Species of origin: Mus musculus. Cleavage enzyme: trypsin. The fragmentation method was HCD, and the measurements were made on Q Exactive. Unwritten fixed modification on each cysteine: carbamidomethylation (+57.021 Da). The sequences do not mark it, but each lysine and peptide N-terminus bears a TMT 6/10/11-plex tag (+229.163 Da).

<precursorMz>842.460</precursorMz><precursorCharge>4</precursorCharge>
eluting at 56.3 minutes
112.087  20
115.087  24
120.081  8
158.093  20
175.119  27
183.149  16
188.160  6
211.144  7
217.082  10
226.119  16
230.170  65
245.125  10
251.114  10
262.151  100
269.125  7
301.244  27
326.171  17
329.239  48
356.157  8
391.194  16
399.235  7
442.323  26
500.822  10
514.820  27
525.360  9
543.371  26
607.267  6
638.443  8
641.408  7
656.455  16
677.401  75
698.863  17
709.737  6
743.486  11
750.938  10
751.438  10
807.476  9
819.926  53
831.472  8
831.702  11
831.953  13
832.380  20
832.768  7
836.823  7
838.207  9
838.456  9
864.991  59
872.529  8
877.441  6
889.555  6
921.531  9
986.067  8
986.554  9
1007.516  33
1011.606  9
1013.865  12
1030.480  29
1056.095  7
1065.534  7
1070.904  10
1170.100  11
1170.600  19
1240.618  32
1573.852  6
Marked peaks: y1 = 175.12 | y2 = 262.15 | y3 = 391.19 | y5 = 607.27 | y7 = 832.38 | y9 = 1030.48 | y11 = 1240.62 | y12^2+ = 698.86 | y14^2+ = 819.93 | y15^2+ = 877.44 | y17^2+ = 1007.52 | y20^2+ = 1170.10 | b1 = 329.24 | b2 = 442.32 | b3 = 543.37 | b4 = 656.46 | b5 = 743.49 | b6 = 872.53 | b7^2+ = 514.82 | b10^2+ = 677.40 | b11^2+ = 750.94 | b12^2+ = 807.48 | b13^2+ = 864.99 | b14^2+ = 921.53 | b16^3+ = 709.74 | y1-NH3 = 158.09 | y2-NH3 = 245.13 | b3-H2O = 525.36 | b4-H2O = 638.44 | b7-NH3 = 1011.61 | a1 = 301.24 | precursor-NH3^4+ = 838.21 | internal-PL-CO = 183.15 | internal-PL = 211.14 | internal-SE = 217.08 | internal-PQ = 226.12 | internal-PLD = 326.17 | internal-LER = 399.24 | immonium R-NH3 = 112.09 | immonium F = 120.08 | intact tag = 230.17 | b11^2+ isotope = 751.44 | precursor-NH3^4+ isotope = 838.46 | y20^2+ isotope = 1170.60
Proposed sequence: VLTLSERPLDFLDLERPLPTPQSEESR, confident, 99%
Modifications: only the fixed ones; Theoretical neutral mass: 3365.8034 Da; Bonds covered: 20 of 26; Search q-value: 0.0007; Protein match: Mitochondrial fission factor (Mff, Q6PCP5); Residues: 93-119; Protein's organism: Mus musculus; Observed mass: 3365.811 Da; Order not shown by the fragments: P8-D10, P17-L18, P19-T20, P21-Q22, S23-E24